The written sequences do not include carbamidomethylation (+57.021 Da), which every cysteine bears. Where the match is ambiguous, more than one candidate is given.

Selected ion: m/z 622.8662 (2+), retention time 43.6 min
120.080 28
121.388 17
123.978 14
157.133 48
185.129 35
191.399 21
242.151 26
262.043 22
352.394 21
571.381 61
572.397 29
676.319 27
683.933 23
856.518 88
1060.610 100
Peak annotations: 1060.610 y10 | 856.518 y8 | 571.381 y5 | 157.133 a2 | 185.129 b2 | 120.080 imm(F) | 242.151 b3
Candidates, best first:
- ALGFGEVPTLLK (90%)
PTMs: none
Precursor mass error: +0.2 ppm
Share of listed intensity explained: 69%
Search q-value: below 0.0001
Protein match: Sulfate/thiosulfate import ATP-binding protein CysA (cysA2, A0A0D8FQU2)
Protein positions: 209-220
Species: Ferrimicrobium acidiphilum
Observed mass: 1243.718 Da
Order taken from the database: A1-L2, G5-V7, P8-K12

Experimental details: Sample source (organism): Ferrimicrobium acidiphilum DSM 19497. Experimental condition: strain: DSM 19497; material: cells. The peptides result from digestion with trypsin. Data were collected with HCD fragmentation on Orbitrap Fusion.